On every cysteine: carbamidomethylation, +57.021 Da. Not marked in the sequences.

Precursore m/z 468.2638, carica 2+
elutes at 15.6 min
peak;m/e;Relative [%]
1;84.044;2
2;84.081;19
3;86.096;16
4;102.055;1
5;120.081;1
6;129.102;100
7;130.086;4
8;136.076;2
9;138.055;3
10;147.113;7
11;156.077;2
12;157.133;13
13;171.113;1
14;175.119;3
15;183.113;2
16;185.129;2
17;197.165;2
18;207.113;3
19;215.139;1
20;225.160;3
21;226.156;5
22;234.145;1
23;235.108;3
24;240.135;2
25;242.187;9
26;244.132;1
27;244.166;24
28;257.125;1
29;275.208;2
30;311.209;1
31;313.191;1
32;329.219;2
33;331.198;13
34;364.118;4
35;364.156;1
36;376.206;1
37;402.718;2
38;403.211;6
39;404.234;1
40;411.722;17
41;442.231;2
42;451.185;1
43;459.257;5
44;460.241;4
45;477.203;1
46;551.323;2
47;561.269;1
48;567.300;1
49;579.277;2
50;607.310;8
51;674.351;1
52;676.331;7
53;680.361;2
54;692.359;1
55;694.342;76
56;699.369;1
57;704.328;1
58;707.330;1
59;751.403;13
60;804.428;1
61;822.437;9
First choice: LKSFESPK - 99%
Elemental formula: C43H70N10O13
Calculated mass: 934.5124 Da
Precursor mass error: +0.7 ppm
Matched intensity: 83%
Bond coverage: 7 of 7
Source protein: Uncharacterized protein (KIW84_030279, A0A9D5AZ73)
Position in protein: 259-266
Explained peaks: 147.113 y1, 244.166 y2, 331.198 y3, 460.241 y4, 607.310 y5, 694.342 y6, 822.437 y7, 411.722 y7 2+, 242.187 b2, 329.219 b3, 692.359 b6, 129.102 y1-H2O, 130.086 y1-NH3, 226.156 y2-H2O, 313.191 y3-H2O, 442.231 y4-H2O, 676.331 y6-H2O, 804.428 y7-H2O, 402.718 y7-H2O 2+, 403.211 y7-NH3 2+, 225.160 b2-NH3, 311.209 b3-H2O, 674.351 b6-H2O, 459.257 prec-H2O 2+, 207.113 int(SF-CO), 235.108 int(SF), 451.185 int(SFES), 84.044 immonium E-H2O, 84.081 immonium K-NH3, 86.096 immonium L/I, 102.055 immonium E, 120.081 immonium F

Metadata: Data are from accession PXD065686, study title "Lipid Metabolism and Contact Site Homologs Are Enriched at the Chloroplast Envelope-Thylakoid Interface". The sample is from Lathyrus oleraceus. Experimental condition: material: chloroplast membrane fraction; extract: sucrose gradient membrane fraction, in-gel tryptic digest. Digestion: trypsin. For these measurements the instrument was Orbitrap Eclipse.